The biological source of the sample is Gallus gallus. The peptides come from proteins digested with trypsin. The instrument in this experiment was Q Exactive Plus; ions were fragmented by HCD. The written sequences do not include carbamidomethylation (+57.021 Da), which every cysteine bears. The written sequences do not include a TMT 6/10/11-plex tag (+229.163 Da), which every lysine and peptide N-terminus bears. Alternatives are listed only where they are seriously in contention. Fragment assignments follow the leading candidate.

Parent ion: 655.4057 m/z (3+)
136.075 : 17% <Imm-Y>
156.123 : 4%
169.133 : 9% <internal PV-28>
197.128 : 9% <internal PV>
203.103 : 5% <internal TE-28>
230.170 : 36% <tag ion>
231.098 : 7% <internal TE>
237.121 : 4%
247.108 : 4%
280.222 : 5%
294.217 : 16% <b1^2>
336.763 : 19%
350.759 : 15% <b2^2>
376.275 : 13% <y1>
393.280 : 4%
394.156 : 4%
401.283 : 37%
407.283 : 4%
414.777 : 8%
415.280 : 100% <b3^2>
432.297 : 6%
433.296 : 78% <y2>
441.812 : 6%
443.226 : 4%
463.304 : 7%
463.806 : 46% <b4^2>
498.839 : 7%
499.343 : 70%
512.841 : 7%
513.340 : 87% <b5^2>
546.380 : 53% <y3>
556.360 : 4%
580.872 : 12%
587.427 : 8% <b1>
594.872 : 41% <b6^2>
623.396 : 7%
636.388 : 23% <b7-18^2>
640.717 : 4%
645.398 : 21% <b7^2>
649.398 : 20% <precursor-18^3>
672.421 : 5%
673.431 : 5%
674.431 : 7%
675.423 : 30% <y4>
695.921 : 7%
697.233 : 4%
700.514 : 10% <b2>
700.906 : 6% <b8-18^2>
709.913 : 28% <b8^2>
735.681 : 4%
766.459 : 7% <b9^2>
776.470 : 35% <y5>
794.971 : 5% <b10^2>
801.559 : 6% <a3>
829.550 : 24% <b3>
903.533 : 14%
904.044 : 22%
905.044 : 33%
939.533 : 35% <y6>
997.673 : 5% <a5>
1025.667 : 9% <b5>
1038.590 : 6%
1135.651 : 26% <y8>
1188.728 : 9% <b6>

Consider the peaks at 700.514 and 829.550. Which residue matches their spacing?
Delta = 129.036; match: glutamate (E) (residue mass 129.043).

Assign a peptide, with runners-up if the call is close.
1) KLEPVYTELGK (99%)

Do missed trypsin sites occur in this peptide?
Missed sites: 1, after K1.

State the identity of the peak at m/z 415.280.
That peak, m/z 415.280, is b3^2: the first 3 residues (KLE), charge 2+.

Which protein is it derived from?
Protein disulfide-isomerase A4 (PDIA4, A0A8V0XTG7), residues 557 to 567 (not unique: other genes encoding it, 1).

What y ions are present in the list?
y1, y2, y3, y4, y5, y6 and y8.